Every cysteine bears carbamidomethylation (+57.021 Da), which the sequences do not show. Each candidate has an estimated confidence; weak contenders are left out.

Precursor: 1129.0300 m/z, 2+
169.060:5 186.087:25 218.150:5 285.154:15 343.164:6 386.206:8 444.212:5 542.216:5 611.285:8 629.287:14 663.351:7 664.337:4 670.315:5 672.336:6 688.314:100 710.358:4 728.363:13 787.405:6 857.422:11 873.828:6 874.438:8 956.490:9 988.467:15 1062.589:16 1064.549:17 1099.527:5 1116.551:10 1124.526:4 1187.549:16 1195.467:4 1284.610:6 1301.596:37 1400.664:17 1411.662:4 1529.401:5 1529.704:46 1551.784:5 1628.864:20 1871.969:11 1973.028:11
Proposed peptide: GQVTDQVEVNAQNSVPDEEAK, probability 99%
Mods: none; Calculated monoisotopic mass: 2256.0506 Da; Mass error: -2.3 ppm; Share of listed intensity explained: 65%; Source protein: Caldesmon (CALD1, Q05682); Location: 60-80; Measured neutral mass: 2256.045 Da; Residues the ladder does not order: G1-Q2, D5-Q6, A11-Q12, N13-V15, P16-E19, A20-K21
Fragment annotation:
b(2)-17	169.060
b(2)	186.087
y(2)	218.150
b(3)	285.154
internal DQV	343.164
b(4)	386.206
internal QVTD	444.212
b(6)-18	611.285
b(6)	629.287
y(6)	688.314
b(7)	728.363
y(9)	988.467
b(11)-17	1124.526
y(11)	1187.549
y(12)	1301.596
y(13)	1400.664
y(14)	1529.704

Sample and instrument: organism=Homo sapiens. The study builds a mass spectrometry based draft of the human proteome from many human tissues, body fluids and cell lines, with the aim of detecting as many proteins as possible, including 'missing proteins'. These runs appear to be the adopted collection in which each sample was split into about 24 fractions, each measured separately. Which fragmentation method? HCD.